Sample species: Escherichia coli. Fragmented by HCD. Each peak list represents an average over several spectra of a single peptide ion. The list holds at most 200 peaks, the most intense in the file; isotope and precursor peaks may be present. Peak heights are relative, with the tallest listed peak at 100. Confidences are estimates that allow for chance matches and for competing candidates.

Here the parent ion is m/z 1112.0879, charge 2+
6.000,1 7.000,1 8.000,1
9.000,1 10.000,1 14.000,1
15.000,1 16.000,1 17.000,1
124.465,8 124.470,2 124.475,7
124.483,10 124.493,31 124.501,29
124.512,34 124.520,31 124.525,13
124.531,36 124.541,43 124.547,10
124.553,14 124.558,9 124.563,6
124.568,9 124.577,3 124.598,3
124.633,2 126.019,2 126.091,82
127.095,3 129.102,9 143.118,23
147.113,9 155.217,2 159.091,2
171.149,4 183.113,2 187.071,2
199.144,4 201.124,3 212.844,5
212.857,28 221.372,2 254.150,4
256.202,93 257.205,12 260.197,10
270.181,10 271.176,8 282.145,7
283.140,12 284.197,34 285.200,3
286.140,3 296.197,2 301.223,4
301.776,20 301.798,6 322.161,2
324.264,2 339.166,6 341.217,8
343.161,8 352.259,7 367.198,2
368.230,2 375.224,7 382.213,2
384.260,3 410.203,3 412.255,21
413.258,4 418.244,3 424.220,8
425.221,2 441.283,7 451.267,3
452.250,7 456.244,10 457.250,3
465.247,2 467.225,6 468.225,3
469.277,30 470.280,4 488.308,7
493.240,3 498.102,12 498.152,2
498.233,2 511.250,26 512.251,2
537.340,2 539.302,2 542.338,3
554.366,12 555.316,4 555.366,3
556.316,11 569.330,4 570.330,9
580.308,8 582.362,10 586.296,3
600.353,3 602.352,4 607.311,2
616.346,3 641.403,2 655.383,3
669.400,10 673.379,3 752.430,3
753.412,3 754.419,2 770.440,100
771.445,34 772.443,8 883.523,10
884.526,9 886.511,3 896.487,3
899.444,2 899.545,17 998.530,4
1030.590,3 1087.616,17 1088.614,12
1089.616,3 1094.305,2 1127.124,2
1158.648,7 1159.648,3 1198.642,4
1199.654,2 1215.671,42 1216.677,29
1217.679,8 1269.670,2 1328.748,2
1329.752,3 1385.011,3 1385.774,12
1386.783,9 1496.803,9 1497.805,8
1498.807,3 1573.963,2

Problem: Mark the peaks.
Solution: 770.440 y7, 1215.671 y12, 771.445 y7 13C, 1216.677 y12 13C, 511.250 PANLD internal, 412.255 IQGI internal, 1087.616 y10, 1385.774 y14, 1088.614 y10 13C, 283.140 PAN internal, 260.197 y2, 883.523 y8, 456.244 NLDL internal, 884.526 y8 13C, 147.113 y1, 1496.803 y15-NH3, 1386.783 y14 13C, 129.102 y1-H2O, 1497.805 y15-NH3 13C, 1217.679 y12 13C2, 772.443 y7 13C2, 343.161 NLD internal, 375.224 y3, 1158.648 y11, 488.308 y4, 413.258 IQGI internal 13C, 602.352 y5, 1198.642 y12-NH3, 752.430 y7-H2O, 1159.648 y11 13C, 457.250 NLDL internal 13C, 753.412 y7-NH3, 1329.752 y13 13C, 1498.807 y15-NH3 13C2, 1030.590 y9, 1089.616 y10 13C2, 655.383 y6-H2O, 673.379 y6, 1328.748 y13, 1199.654 y12-NH3 13C, 512.251 PANLD internal 13C, 754.419 y7-NH3 13C

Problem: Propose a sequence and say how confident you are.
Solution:
  PGPH[+79.9663]KIQGIGAGFIPANLDLK 98%

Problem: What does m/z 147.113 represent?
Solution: At m/z 147.113 the ion is y1, which denotes the last residue (K), charge 1+.